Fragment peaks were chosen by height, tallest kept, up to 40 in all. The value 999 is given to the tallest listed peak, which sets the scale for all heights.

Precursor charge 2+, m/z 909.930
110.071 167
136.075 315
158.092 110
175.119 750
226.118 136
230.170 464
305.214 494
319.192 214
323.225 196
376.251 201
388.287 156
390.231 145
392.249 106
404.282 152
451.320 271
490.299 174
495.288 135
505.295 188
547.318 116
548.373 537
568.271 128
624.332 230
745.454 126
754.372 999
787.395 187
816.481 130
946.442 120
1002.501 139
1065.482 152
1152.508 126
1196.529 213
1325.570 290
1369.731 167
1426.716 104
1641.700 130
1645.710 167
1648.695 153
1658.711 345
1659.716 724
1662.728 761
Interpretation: (tmtpro)-W(kyn)EYYDSVYTER (good, 90%)
Modified residues: a TMTpro tag on the N-terminus and oxidation to kynurenine on W1
Theoretical neutral mass: 1817.8433 Da
Share of listed intensity explained: 35%
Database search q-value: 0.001
Organism: Mus musculus
Residues whose order the peaks leave open: Y4-D5, Y8-E10
What each peak is: 136.08 -> immonium Y, 158.09 -> y1-NH3, 175.12 -> y1, 305.21 -> intact tag, 495.29 -> b1, 568.27 -> y4, 624.33 -> b2, 754.37 -> y6, 787.40 -> b3, 1065.48 -> b5, 1152.51 -> b6

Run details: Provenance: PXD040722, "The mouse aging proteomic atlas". Species sampled: Mus musculus. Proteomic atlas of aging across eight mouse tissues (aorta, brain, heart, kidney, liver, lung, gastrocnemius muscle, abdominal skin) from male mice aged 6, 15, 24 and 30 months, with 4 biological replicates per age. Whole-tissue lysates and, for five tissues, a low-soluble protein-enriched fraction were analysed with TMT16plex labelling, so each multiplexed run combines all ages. Proteolytic enzyme: trypsin. Spectra from Orbitrap Fusion Lumos.